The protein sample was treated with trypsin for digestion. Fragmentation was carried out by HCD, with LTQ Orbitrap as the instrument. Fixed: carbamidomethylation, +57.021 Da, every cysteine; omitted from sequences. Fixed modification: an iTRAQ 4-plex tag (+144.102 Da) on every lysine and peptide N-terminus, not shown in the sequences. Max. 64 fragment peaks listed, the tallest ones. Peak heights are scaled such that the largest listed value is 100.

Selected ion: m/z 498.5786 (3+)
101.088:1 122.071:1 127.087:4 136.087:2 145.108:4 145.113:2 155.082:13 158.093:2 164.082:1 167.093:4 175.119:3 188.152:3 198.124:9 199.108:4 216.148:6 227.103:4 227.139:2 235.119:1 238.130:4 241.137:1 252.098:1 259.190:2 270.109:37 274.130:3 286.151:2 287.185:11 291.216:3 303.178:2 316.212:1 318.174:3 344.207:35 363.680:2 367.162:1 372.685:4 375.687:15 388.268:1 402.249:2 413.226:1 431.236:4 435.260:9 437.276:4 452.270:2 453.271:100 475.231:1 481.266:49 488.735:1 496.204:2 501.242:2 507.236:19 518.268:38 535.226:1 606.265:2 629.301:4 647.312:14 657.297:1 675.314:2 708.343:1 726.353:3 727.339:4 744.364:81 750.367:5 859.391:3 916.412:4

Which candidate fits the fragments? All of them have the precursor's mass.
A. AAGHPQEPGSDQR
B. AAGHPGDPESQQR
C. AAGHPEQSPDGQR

Best fit: B

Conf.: confident
Assigned peaks: 127.087 internal PG-CO, 145.108 cleaved tag, 155.082 internal PG, 158.093 y_1-NH3, 175.119 y_1, 188.152 a_1, 199.108 internal PE-CO, 216.148 b_1, 227.103 internal PE, 235.119 internal HP, 241.137 b_4^2+, 259.190 a_2, 270.109 internal PGD, 286.151 y_2-NH3, 287.185 b_2, 303.178 y_2, 316.212 a_3, 318.174 b_6^2+, 344.207 b_3, 363.680 y_6-H2O^2+, 367.162 internal PGDP, 372.685 y_6^2+, 375.687 b_7^2+, 413.226 y_3-H2O, 431.236 y_3, 453.271 a_4, 481.266 b_4, 488.735 b_9^2+, 496.204 internal PGDPE, 501.242 y_4-NH3, 507.236 y_9^2+, 518.268 y_4, 629.301 y_5-H2O, 647.312 y_5, 726.353 y_6-H2O, 727.339 y_6-NH3, 744.364 y_6, 750.367 b_7, 859.391 y_7, 916.412 y_8